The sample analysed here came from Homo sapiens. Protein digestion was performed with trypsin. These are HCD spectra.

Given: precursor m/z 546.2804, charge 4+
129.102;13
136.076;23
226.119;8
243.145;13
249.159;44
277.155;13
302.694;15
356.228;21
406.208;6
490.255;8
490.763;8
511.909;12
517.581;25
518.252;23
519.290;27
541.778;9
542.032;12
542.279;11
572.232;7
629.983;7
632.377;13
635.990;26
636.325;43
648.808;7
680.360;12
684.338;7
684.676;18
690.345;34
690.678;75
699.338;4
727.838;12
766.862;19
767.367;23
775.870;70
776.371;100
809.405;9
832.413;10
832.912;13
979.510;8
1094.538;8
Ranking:
  IYNKIPGTSNN[+0.9840]GLEEEFKK - fairly high, 90%
Mods: deamidation on N11
Formula: C97H152N24O33
Explained intensity: 85%
Bond coverage: 8 of 18
Protein match: Receptor-type tyrosine-protein phosphatase alpha (PTPRA, P18433)
Position in protein: 521-539
Order taken from the database: N3-K4, P6-N10, G12-L13, E15-K19
Fragment matches: {"y1-H2O": 129.102, "immonium Y": 136.076, "internal NK": 243.145, "a2": 249.159, "b2": 277.155, "internal NKI": 356.228, "internal YNK": 406.208, "y8^2+": 490.255, "y14^3+": 517.581, "b4": 519.290, "parent-H2O^4+": 541.778, "parent-H2O^4+ M+1": 542.032, "parent-H2O^4+ M+2": 542.279, "internal PGTSNN[+0.9840]": 572.232, "b5": 632.377, "y17^3+": 635.990, "y17^3+ M+1": 636.325, "y5": 680.360, "y18^3+": 690.345, "y18^3+ M+1": 690.678, "y14-H2O^2+": 766.862, "y14-H2O^2+ M+1": 767.367, "y14^2+": 775.870, "y14^2+ M+1": 776.371, "y6": 809.405, "y15^2+": 832.413, "y15^2+ M+1": 832.912, "y8": 979.510, "y9": 1094.538}